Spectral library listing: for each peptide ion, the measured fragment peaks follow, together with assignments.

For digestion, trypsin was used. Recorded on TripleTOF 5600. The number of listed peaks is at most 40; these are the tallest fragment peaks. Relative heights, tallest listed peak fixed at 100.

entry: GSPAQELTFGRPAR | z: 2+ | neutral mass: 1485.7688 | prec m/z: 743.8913
m/z (Th),Int. (%),ion
175.114,18,
297.155,60,internal PAQ
313.154,18,b4
326.183,24,y3-NH3
343.208,63,y3
374.031,20,
426.203,34,
459.267,28,y8++
491.991,21,
518.074,15,
539.300,57,y5-NH3
564.024,50,
590.093,18,
636.043,48,
648.348,17,
662.116,26,
663.354,28,y12-NH3++
671.862,81,y12++
686.371,63,y6-NH3
708.065,21,
728.891,20,
734.890,46,precursor-H2O++
735.378,21,precursor-NH3++
741.490,31,
761.425,25,
787.419,100,y7-NH3
804.442,26,y7
900.500,58,y8-NH3
917.529,33,y8
986.533,16,
1000.515,16,
1029.543,73,y9-NH3
1046.578,27,y9
1140.589,21,
1144.582,54,b11
1157.600,50,y10-NH3
1228.639,37,y11-NH3
1284.665,23,a13
1312.661,28,b13
1330.679,49,
END
Reliability: 0.99

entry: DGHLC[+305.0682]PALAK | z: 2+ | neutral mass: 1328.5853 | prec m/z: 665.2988
m/z (Th),Int. (%),ion
110.074,26,Imm-H
129.100,21,
147.112,18,y1
158.121,18,
198.111,13,
216.124,21,
218.154,19,
292.104,29,b3-H2O
309.147,15,
310.116,94,b3
331.234,18,y3
353.178,23,
368.139,48,
423.202,27,b4
425.165,17,
451.101,53,
492.219,26,
499.325,35,y5
508.134,28,
551.304,27,
579.277,18,y8++
600.780,100,
601.295,26,
616.748,34,
618.347,21,
689.394,34,
690.252,15,
747.382,13,
760.437,13,
778.359,13,
817.453,82,
831.263,18,b5
891.445,18,
907.404,23,y6
999.381,15,b7
1020.479,30,y7
1056.490,12,
1056.503,18,
1183.481,18,b9
1311.576,36,
END
Reliability: 0.90

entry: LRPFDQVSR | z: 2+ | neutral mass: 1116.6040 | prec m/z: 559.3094
m/z (Th),Int. (%),ion
110.073,27,
115.089,11,
133.044,34,
139.085,10,
158.093,10,y1-NH3
169.136,18,
175.117,22,y1
185.164,47,
213.079,13,
217.130,14,
230.096,14,
253.167,58,b2-NH3
255.147,19,
262.150,16,y2
270.187,11,
272.172,11,
360.158,26,internal PFD
373.197,15,
482.581,10,
488.254,24,
488.590,15,
489.283,41,y4
505.275,14,
581.365,13,
598.370,12,
599.386,13,
603.333,28,
604.314,18,y5
629.337,47,b5
651.362,44,
651.862,90,
696.391,18,
751.368,11,y6
828.467,12,
833.424,19,
848.430,100,y7
943.508,14,b8
1187.618,15,
1204.654,69,
1462.744,80,
END
Reliability: 0.99